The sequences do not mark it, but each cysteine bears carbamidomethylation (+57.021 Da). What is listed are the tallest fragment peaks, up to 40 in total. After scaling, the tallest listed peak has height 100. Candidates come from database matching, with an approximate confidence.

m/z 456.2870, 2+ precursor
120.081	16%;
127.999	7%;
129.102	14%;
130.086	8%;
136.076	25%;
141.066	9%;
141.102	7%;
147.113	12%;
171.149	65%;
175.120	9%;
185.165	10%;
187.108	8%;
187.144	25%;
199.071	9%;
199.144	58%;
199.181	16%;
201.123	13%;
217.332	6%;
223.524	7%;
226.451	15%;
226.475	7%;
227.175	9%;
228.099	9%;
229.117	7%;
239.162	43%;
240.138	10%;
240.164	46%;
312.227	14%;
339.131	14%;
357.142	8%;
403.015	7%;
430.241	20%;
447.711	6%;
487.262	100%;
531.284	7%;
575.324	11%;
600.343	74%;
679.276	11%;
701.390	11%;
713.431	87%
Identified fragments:
175.120	y1 +R
430.241	y4 +PTG
487.262	y5 +G
600.343	y6 +L
713.431	y7 +I
199.144	b2 +VV
312.227	b3 +I
171.149	a2
199.181	internal IL-CO
227.175	internal IL
Ranking:
1) VVILGPTGR - 0.99
Modifications: none
Formula: C41H74N12O11
Precursor error: -0.6 ppm
Bonds covered: 5 of 8
Measured neutral mass: 910.559 Da

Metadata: Sample conditions: organism: Mycobacterium smegmatis; material: cell lysate immunoprecipitate; treatment: anti-FLAG pull-down; time: 12 h growth. Digest: trypsin. Tandem mass spectra were obtained on orbitrap by means of HCD fragmentation.